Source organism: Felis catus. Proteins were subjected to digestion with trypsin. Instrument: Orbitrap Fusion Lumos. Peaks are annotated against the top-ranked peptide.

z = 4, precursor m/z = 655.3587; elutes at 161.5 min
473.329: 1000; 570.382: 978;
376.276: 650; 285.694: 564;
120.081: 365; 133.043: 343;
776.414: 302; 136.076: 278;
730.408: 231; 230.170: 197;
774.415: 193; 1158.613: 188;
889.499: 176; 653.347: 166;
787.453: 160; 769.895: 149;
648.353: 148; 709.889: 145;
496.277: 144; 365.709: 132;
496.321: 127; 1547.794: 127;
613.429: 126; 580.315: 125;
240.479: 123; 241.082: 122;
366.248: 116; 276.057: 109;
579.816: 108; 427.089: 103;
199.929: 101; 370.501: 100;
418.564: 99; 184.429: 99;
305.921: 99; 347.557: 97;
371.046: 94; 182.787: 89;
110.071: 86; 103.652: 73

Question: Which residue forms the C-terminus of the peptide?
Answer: Residue: lysine (K).

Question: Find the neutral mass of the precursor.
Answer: Mass (neutral) 2617.406 Da, computed as (m/z − 1.00728) × 4.

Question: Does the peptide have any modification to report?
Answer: Yes, the peptide is modified: a TMT 6/10/11-plex tag on K5, carbamidomethylation on C15 and a TMT 6/10/11-plex tag on K18.

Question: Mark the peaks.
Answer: Imm-F 120.081 | Imm-C(cam) 133.043 | tag ion 230.170 | y3++ 285.694 | y4++ 365.709 | y1 376.276 | y2 473.329 | y3 570.382 | b8++ 579.816 | b8++ isotope 580.315 | b9++ 653.347 | b10++ 709.889 | y4 730.408 | b11++ 774.415 | b5 787.453 | b8 1158.613

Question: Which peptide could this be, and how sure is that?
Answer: TDVNK[+229.1629]IEEFLEEVLC[+57.0215]PPK[+229.1629]
ID confidence: 0.99
Other possibilities: nothing close

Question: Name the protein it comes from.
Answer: Chloride intracellular channel protein (CLIC4, A0ABI8AD37), residues 86 to 103.

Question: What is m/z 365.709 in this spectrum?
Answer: m/z 365.709 is identified as y4++, representing the last 4 residues (CPPK), charge 2+.

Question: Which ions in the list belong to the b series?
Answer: b5, b8, b9, b10 and b11.